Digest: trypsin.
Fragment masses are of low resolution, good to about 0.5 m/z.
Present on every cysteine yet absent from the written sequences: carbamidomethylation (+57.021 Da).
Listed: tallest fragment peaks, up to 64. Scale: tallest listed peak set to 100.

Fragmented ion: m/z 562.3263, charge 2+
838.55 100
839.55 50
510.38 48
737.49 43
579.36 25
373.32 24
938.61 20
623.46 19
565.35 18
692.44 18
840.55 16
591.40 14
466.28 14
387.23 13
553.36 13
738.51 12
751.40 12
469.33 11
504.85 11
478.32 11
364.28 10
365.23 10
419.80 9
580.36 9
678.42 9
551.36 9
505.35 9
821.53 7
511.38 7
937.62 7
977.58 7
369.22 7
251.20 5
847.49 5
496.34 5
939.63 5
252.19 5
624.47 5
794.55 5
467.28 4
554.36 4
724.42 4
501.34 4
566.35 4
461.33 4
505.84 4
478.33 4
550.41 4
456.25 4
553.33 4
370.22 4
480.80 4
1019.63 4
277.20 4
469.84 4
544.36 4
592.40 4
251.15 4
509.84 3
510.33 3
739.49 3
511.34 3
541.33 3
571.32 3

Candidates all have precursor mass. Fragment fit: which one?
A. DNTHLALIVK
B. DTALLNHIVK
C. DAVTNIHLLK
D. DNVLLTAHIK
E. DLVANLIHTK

C, DAVTNIHLLK. The number of matched b and y ions is 2 for A, 3 for B, 14 for C, 2 for D and 3 for E.

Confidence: 99%
Peaks accounted for: 373.32: y(3), 387.23: b(4), 419.80: y(7)^2+, 469.33: y(8)^2+, 501.34: b(5), 504.85: y(9)^2+, 510.38: y(4), 511.34: y(4) M+1, 553.36: precursor-H2O^2+, 623.46: y(5), 624.47: y(5) M+1, 737.49: y(6), 738.51: y(6) M+1, 751.40: b(7), 821.53: y(7)-NH3, 838.55: y(7), 839.55: y(7) M+1, 847.49: b(8)-NH3, 937.62: y(8), 977.58: b(9)